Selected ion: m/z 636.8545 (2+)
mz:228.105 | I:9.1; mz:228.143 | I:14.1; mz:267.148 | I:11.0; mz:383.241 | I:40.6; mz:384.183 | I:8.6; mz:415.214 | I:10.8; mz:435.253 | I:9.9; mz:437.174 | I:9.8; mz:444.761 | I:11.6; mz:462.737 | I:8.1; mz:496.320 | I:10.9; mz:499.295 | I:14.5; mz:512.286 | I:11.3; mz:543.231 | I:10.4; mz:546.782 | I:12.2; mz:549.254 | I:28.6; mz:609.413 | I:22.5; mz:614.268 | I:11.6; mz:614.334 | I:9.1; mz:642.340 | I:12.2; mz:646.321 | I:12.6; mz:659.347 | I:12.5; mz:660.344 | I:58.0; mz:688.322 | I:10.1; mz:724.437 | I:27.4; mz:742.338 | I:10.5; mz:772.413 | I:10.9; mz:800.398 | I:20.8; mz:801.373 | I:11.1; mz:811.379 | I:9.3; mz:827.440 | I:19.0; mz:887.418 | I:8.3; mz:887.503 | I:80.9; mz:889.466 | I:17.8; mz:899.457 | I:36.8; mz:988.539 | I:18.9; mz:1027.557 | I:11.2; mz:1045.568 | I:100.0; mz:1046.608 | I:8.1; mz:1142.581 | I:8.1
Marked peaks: y3 +HVK = 383.241; y4 +I = 496.320; y5 +I = 609.413; y6 +D = 724.437; y7 +Y = 887.503; y8 +T = 988.539; y9 +G = 1045.568; y7-18^2+ = 435.253; y9-18 = 1027.557; b3-18 = 267.148
Shortlist:
#1 NIGTYDIIHVK (0.99)
Modified residues: none | Chemical formula: C58H93N15O17 | Monoisotopic mass: 1271.6874 Da | Error: +5.5 ppm | Intensity explained: 43% | Backbone bonds with an ion: 7 of 10 | Protein: 40S ribosomal protein S4 (PBK173_000221800, A0A0Y9WUZ9) | Taxon: Plasmodium berghei

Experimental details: Origin (species): Plasmodium berghei. The study asks which proteins interact with the transcriptional repressor PbAP2-TR and the putative chromatin remodeler PbMORC in asexual blood-stage Plasmodium berghei. GFP-tagged PbAP2-TR and PbMORC parasites, with pbap2-g disrupted, were collected from infected mouse blood at 12 h post infection (trophozoite stage) and subjected to RIME with an anti-GFP antibody. Wild-type parasites served as the control. The proteins underwent trypsin digestion.